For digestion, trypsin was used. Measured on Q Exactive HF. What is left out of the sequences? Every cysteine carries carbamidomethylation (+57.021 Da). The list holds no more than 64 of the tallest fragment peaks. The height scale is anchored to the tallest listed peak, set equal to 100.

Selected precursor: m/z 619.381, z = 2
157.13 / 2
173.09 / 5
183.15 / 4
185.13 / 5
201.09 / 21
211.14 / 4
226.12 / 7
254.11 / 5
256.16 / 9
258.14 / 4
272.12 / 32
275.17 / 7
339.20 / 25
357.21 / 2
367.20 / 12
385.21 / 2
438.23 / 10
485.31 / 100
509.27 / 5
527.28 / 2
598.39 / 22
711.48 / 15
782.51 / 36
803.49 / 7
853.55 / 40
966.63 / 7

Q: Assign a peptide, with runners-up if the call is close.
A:
#1 EAALAALLPLQK: very strong, 99%

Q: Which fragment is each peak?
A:
275.17,y(2)
485.31,y(4)
598.39,y(5)
711.48,y(6)
782.51,y(7)
853.55,y(8)
966.63,y(9)
201.09,b(2)
272.12,b(3)
385.21,b(4)
527.28,b(6)
258.14,y(2)-NH3
254.11,b(3)-H2O
367.20,b(4)-H2O
438.23,b(5)-H2O
509.27,b(6)-H2O
173.09,a(2)
357.21,a(4)
157.13,int. AL-CO
183.15,int. LP-CO
185.13,int. AL
211.14,int. LP
256.16,int. AAL
339.20,int. PLQ

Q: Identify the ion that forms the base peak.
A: The signal at m/z 485.31 corresponds to y(4), namely the last 4 residues (PLQK), charge 1+.